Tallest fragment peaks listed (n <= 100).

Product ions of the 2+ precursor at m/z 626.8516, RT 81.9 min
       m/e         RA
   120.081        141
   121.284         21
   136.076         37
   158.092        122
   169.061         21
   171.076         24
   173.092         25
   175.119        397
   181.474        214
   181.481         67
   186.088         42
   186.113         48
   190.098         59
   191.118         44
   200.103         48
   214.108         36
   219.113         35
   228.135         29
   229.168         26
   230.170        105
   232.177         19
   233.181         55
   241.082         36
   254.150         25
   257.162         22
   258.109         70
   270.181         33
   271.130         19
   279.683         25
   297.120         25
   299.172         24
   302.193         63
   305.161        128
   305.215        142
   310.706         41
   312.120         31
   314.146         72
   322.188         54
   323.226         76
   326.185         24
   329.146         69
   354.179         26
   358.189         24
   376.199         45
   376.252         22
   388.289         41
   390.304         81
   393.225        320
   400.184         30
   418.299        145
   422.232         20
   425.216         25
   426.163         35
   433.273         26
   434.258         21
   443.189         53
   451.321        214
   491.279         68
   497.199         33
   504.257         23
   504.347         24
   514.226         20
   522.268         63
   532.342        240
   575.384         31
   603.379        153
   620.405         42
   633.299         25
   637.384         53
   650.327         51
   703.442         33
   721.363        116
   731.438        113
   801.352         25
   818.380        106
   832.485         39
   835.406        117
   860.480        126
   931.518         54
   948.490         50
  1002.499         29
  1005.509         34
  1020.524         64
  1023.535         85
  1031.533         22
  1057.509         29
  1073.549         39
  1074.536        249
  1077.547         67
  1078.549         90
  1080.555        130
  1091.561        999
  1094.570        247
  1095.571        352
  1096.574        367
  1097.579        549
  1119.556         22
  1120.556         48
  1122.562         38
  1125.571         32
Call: (+304.21)-LNAQEAFR
Confidence: 99%
Alternative assignments: nothing close
PTMs: a TMTpro tag on the N-terminus
Calculated mass: 1251.6896 Da
Share of listed intensity explained: 35%
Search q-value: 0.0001
Order not shown by the fragments: none
Peak labels: 175.119 y1, 393.225 y3, 532.342 b2, 603.379 b3, 418.299 b1, 305.215 whole tag, 120.081 imm F, 305.161 y2-NH3, 860.480 b5, 158.092 y1-NH3, 835.406 y7, 721.363 y6, 731.438 b4, 818.380 y7-NH3, 390.304 a1, 314.146 internal-NAQ, 329.146 internal-AQE, 522.268 y4, 931.518 b6, 322.188 y2, 443.189 internal-NAQE, 650.327 y5, 376.199 y3-NH3, 832.485 a5, 703.442 a4, 575.384 a3, 400.184 internal-AQEA, 633.299 y5-NH3, 504.347 a2, 504.257 y4-H2O

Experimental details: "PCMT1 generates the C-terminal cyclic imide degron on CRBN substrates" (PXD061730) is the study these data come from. Species in the dataset: Homo sapiens and Mus musculus. Urea lysis, reduction and alkylation, methanol-chloroform precipitation, Lys-C/trypsin digestion, TMTpro 16-plex labelling, high-pH reverse-phase fractionation into 20 pooled fractions, LC-MS/MS on an Orbitrap Eclipse. Experimental condition: run type: fraction series; material: hippocampus; tmt channels: wild type and Crbn knockout mice (4 each); fraction: 7. The sample was digested using trypsin. Instrument: Orbitrap Eclipse; fragmentation: HCD.